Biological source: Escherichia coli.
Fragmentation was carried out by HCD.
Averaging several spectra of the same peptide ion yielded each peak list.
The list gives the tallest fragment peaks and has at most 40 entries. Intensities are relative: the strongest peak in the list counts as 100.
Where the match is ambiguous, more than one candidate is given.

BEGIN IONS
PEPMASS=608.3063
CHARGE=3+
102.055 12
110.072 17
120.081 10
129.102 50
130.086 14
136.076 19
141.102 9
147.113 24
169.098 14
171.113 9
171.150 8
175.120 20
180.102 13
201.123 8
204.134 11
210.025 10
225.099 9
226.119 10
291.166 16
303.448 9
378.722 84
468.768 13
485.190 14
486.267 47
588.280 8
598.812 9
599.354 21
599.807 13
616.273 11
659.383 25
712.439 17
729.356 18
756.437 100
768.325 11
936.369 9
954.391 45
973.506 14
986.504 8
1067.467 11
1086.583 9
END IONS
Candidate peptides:
#1 DNSGHTGVGEIPGGEKIR, 90%
Formula: C75H123N25O28 | Backbone bonds with an ion: 5 of 17 | Protein: Glucarate dehydratase (gudD, P0AES2) | Position in protein: 45-62 | Protein's organism: Escherichia coli | Order not shown by the fragments: D1-V8, G9-E10, G13-I17
Identified fragments:
mz,ion
175.120,y1 +R
659.383,y6
756.437,y7 +P
378.722,y7 2+
768.325,b8
954.391,b10 +GE
1067.467,b11 +I
102.055,immonium E
110.072,immonium H